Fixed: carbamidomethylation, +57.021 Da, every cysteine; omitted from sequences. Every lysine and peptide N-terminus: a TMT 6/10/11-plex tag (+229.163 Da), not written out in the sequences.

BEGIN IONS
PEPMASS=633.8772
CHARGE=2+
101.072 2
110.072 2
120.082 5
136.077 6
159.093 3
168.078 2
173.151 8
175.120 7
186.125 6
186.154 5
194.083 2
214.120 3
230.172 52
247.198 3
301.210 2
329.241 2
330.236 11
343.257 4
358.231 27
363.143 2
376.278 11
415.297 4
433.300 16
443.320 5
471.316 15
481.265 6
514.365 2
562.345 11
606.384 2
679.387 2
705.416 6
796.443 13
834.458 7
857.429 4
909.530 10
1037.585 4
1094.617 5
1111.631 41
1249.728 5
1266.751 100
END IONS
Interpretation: QLYAEGK
P(correct): 0.98
Mods: only the fixed ones
Formula: C52[13C]8H97N11[15N]2O16
Theoretical neutral mass: 1265.7385 Da
Intensity explained: 69%
Backbone bonds with an ion: 5 of 6
Species: Cupriavidus necator
Order taken from the database: Y3-A4
Ion assignments: immonium Q at 101.07; immonium Y at 136.08; intact tag at 230.17; a1 at 330.24; b1 at 358.23; y1 at 376.28; y2 at 433.30; a2 at 443.32; b2 at 471.32; y3 at 562.35; a3 at 606.38; b4 at 705.42; y5 at 796.44; b5 at 834.46; y6 at 909.53; precursor at 1266.75

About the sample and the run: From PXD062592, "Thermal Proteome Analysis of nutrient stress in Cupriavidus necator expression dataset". Species of origin: Cupriavidus necator H16. Experimental condition: strain: H16; material: cells. Proteins were subjected to digestion with trypsin. Analysis was carried out on Q Exactive. Fragments with a clear isotope pattern were recalculated as singly charged ions.